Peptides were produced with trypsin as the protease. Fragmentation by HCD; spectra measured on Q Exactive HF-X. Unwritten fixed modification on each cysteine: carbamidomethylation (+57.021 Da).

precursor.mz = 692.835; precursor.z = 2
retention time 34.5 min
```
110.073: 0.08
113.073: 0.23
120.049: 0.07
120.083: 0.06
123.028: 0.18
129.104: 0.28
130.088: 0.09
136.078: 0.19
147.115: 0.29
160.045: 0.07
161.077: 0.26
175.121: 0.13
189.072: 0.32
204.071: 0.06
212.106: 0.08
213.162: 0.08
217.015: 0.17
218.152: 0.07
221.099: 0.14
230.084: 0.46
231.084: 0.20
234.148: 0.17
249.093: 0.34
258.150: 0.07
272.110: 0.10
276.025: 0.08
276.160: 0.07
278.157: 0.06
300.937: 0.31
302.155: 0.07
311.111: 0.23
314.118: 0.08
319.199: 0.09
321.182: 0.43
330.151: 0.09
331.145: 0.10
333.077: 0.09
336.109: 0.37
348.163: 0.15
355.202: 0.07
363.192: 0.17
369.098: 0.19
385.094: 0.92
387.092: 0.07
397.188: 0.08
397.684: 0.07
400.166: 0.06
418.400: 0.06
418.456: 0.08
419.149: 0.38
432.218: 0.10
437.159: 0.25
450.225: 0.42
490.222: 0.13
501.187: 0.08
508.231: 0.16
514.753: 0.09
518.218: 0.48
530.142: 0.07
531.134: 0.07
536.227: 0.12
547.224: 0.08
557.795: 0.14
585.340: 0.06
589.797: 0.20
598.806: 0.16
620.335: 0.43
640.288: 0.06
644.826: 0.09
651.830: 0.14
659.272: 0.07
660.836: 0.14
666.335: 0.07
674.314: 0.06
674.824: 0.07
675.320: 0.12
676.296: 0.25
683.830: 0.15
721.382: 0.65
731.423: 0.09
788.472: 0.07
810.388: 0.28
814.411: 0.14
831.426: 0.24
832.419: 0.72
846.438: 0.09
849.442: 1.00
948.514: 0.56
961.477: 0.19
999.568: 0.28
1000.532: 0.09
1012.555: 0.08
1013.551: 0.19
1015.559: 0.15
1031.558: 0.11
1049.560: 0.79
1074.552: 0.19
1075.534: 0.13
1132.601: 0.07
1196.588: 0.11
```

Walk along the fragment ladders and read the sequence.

Neutral precursor mass: 1383.655 Da, from m/z 692.835 at charge 2+.

y-ion ladder, read starting at the C-terminus, from H2O plus a proton (19.018):
y1 147.115: +128.097 = K
y2 234.148: +87.033 = S
y3 321.182: +87.034 = S
y4 450.225: +129.043 = E
y6 620.335: +170.110 = tentatively A + V, or G + L/I, order unknown
y7 721.382: +101.047 = T
y8 849.442: +128.060 = Q
y9 948.514: +99.072 = V
y10 1049.560: +101.046 = T
What remains between the final y ion and the whole peptide (MH+)? 335.10 = a gap of unknown composition

b series from the N-terminal end, starting value H+ (1.007):
b2 189.072: +188.065 = tentatively G + M, or S + T, order unknown
b3 336.109: +147.037 = M(+15.99)
b4 437.159: +101.050 = T
b5 536.227: +99.068 = V

Result: [gap 188.065]M[Oxidation]TVQT[gap 170.110]ESSK, incomplete where a mass is shown.

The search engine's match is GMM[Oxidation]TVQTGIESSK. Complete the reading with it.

188.065: GM, 188.062 by calculation
170.110: GI, 170.106 by calculation
Peptide mass: 1383.637 Da (calculated).

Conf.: secure
Peak assignments: 147.115 is y1, 234.148 is y2, 321.182 is y3, 450.225 is y4, 620.335 is y6, 721.382 is y7, 849.442 is y8, 948.514 is y9, 1049.560 is y10, 598.806 is y11++, 189.072 is b2, 336.109 is b3, 437.159 is b4, 536.227 is b5, 129.104 is y1-H2O, 130.088 is y1-NH3, 432.218 is y4-H2O, 302.155 is y6-NH3++, 831.426 is y8-H2O, 832.419 is y8-NH3, 1031.558 is y10-H2O, 1132.601 is y11-CH4SO, 589.797 is y11-H2O++, 272.110 is b3-CH4SO, 419.149 is b4-H2O, 518.218 is b5-H2O, 161.077 is a2, 508.231 is a5, 660.836 is prec-CH4SO++, 683.830 is prec-H2O++, 221.099 is M[Oxidation]T-CO internal, 231.084 is M[Oxidation]T-H2O internal, 249.093 is M[Oxidation]T internal, 330.151 is M[Oxidation]TV-H2O internal, 348.163 is M[Oxidation]TV internal
Likely interfering peptide: YM[Oxidation]IDDGQQVTAK, 2+, precursor 692.83. Ions: 218.152 is y2, 311.111 is b2, 319.199 is y3, 846.438 is y8, 961.477 is y9, 1074.552 is y10